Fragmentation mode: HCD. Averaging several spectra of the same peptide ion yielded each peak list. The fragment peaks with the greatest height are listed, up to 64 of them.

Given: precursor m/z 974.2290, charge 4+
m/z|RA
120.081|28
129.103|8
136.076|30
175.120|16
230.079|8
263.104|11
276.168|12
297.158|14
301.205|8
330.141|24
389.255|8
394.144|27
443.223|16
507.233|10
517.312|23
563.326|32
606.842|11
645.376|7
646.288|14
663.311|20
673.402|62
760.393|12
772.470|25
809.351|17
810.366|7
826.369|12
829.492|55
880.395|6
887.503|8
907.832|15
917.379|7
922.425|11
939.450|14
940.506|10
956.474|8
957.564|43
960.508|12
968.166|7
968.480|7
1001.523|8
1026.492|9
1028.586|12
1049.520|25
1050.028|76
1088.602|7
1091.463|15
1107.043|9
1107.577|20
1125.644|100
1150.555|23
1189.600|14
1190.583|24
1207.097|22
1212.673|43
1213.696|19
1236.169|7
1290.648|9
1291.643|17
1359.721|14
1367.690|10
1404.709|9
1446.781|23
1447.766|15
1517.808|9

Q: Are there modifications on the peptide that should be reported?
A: No reportable modification.

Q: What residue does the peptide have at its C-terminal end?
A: R = arginine.

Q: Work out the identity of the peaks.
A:
* 175.120 = y1 +R
* 276.168 = y2 +T
* 389.255 = y3 +L
* 517.312 = y4 +Q
* 673.402 = y6 +GV
* 772.470 = y7 +V
* 829.492 = y8 +G
* 957.564 = y9 +Q
* 1028.586 = y10 +A
* 1125.644 = y11 +P
* 563.326 = y11^2
* 1212.673 = y12 +S
* 606.842 = y12^2
* 1359.721 = y13 +F
* 1446.781 = y14 +S
* 1517.808 = y15 +A
* 330.141 = b3 +SQN
* 443.223 = b4 +L
* 663.311 = b6 +GY
* 826.369 = b7 +Y
* 939.450 = b8 +L
* 1026.492 = b9 +S
* 646.288 = b6-NH3
* 809.351 = b7-NH3
* 922.425 = b8-NH3
* 297.158 = int(PAQ)
* 120.081 = F immonium
* 136.076 = Y immonium
* 810.366 = b7-NH3+i
* 1213.696 = y12+i
* 1447.766 = y14+i

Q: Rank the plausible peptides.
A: SQNLGYYLSGTTADAGNSIFTNTASFSPAQGVGVQLTR
Probability correct: 0.99

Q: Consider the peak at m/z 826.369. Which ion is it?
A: The ion observed at m/z 826.369 is b7. It represents the first 7 residues (SQNLGYY), charge 1+.

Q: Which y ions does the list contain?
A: y1, y2, y3, y4, y6, y7, y8, y9, y10, y11, y12, y13, y14 and y15.

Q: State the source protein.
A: Type 1 fimbrin D-mannose specific adhesin (fimH, P08191), residues 211 to 248.